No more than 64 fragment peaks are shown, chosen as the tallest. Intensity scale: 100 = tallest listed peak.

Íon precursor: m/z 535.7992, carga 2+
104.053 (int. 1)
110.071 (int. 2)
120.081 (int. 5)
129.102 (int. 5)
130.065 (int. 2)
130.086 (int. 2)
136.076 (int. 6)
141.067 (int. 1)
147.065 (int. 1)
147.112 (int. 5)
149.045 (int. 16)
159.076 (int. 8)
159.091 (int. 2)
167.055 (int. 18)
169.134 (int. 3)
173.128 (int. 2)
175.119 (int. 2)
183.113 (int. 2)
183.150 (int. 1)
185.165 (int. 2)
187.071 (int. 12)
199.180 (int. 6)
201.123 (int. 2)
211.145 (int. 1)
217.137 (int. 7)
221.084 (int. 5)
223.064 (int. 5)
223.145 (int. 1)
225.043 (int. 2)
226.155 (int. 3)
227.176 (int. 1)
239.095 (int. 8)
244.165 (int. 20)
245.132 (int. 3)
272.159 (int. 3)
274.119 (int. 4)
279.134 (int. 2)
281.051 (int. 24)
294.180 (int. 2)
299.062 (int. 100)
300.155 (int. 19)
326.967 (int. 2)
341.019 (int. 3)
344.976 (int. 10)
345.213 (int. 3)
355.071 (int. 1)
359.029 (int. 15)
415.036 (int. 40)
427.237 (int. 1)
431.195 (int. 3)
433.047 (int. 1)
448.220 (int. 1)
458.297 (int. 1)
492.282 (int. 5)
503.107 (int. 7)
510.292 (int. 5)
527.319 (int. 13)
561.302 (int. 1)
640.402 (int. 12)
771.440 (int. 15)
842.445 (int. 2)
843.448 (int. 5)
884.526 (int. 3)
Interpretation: DALMIS(-h2o)LTPK
Match probability: 90%
Modified residues: dehydration on S6
Precursor mass error: -0.3 ppm
Intensity explained: 29%
Backbone bonds with an ion: 8 of 9
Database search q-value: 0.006
Measured neutral mass: 1069.584 Da
Residues the ladder does not order: D1-A2
Fragment annotation: 104.053 is immonium M; 129.102 is y1-H2O; 130.086 is y1-NH3; 147.112 is y1; 159.076 is a2; 187.071 is b2; 226.155 is y2-H2O; 244.165 is y2; 272.159 is a3; 300.155 is b3; 345.213 is y3; 427.237 is int(LMIS(-h2o)); 431.195 is b4; 458.297 is y4; 510.292 is y5-NH3; 527.319 is y5; 640.402 is y6; 771.440 is y7; 884.526 is y8

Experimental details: Sampled organism(s): Mus musculus. Protease used: trypsin. Charge deconvolution was applied to those fragments whose charge was readable.